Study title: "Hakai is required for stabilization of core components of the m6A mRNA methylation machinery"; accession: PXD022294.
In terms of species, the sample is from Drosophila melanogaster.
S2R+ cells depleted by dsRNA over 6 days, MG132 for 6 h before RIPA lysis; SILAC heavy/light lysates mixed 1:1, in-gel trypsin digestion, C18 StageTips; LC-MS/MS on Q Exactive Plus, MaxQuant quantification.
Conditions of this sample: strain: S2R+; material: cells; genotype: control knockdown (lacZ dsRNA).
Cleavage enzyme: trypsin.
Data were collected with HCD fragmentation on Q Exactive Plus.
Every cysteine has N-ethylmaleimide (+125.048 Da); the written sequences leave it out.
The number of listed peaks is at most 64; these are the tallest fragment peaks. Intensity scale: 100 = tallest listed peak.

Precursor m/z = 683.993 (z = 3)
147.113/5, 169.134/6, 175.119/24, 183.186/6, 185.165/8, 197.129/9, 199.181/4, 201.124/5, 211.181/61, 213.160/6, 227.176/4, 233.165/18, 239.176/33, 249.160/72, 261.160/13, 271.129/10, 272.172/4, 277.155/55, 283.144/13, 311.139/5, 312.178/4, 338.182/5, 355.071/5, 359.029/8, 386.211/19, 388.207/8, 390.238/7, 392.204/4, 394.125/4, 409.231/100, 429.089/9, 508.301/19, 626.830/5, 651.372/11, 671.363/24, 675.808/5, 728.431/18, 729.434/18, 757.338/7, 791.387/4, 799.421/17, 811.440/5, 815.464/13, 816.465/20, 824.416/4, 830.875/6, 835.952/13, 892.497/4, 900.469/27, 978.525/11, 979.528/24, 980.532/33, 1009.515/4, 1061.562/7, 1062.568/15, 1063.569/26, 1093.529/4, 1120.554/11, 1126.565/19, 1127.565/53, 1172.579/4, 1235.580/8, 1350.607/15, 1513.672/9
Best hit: YLIFYDDGYTQYVPHR
Assignment confidence: 0.99
Intensity explained: 49% | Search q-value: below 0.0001 | Protein: Histone-lysine N-methyltransferase eggless (egg, Q32KD2) | Stretches of unproven order: Y1-L2, G8-Y9
Labelled peaks: {"169.134": "int. VP-28", "175.119": "y1", "197.129": "int. VP", "199.181": "int. LI-28", "227.176": "int. LI", "233.165": "int. IF-28", "249.160": "a2", "261.160": "int. IF", "277.155": "b2", "283.144": "int. FY-28", "311.139": "int. FY", "312.178": "y2", "390.238": "b3", "392.204": "y3-17", "394.125": "int. YDD", "409.231": "y3", "508.301": "y4", "671.363": "y5", "675.808": "y11^2+", "757.338": "y12^2+", "799.421": "y6", "830.875": "y13^2+", "900.469": "y7", "1120.554": "y9", "1235.580": "y10", "1350.607": "y11", "1513.672": "y12"}